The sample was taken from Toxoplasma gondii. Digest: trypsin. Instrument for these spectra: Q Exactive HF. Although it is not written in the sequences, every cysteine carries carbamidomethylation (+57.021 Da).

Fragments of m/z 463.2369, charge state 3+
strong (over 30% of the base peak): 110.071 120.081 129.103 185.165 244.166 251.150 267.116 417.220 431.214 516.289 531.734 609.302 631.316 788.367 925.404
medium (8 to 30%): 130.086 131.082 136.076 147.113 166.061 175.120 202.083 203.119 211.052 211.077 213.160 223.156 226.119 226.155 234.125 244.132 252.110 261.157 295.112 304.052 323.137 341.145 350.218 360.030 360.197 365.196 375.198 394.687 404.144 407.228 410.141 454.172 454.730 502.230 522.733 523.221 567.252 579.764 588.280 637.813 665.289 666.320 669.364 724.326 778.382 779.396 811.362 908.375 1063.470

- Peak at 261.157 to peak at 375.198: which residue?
  Taking the difference yields 114.041, in agreement with asparagine (N), residue mass 114.043.

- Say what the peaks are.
  y(1)+	147.113
y(2)+	261.157
y(2)++	131.082
y(3)+	375.198
y(5)+	609.302
y(6)+	724.326
y(7)+	811.362
y(8)+	925.404
y(9)++	531.734
y(10)++	588.280
y(11)++	637.813
b(2)+	213.160
b(7)+	779.396
y(1)-H2O+	129.103
y(1)-NH3+	130.086
y(2)-NH3+	244.132
y(8)-NH3+	908.375
y(9)-H2O++	522.733
y(9)-NH3++	523.221
y(10)-NH3++	579.764
b(8)-H2O++	454.730
a(2)+	185.165
internal VLH	350.218
internal LHN	365.196
internal HNSD	454.172
imm H	110.071
imm F	120.081

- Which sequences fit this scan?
  IVLHNSDFSNNK
Certainty: secure